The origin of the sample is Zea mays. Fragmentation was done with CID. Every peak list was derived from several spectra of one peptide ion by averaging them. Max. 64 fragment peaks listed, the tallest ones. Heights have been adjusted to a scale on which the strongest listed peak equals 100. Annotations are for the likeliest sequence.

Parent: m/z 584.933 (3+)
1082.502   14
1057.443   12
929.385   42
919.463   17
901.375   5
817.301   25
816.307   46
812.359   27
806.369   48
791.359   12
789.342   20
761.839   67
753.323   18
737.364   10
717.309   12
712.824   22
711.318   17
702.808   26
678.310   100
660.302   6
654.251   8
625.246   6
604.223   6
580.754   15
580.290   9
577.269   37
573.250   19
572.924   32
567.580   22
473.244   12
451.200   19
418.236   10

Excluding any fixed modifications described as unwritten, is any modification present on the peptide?
Yes - carbamidomethylation on C11.

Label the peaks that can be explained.
678.310 y5; 761.839 y12^2+; 806.369 y6; 816.307 b7-18; 929.385 b8-18; 577.269 y4; 812.359 y13^2+; 702.808 y11-17^2+; 817.301 b7-18 iso1; 789.342 y6-17; 753.323 y12-17^2+; 711.318 y11^2+; 919.463 y7; 1082.502 y8; 1057.443 b9-18; 660.302 y5-18

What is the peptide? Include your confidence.
#1 ETTDSHYIQTC[Carbamidomethyl]ELR (99%)

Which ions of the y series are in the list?
y4, y5, y6, y7, y8, y11, y12 and y13.

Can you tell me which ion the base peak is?
m/z 678.310, ion y5, the last 5 residues (TCELR), charge 1+.

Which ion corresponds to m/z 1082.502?
Ion: y8. m/z: 1082.502. Corresponds to the last 8 residues (YIQTCELR), charge 1+.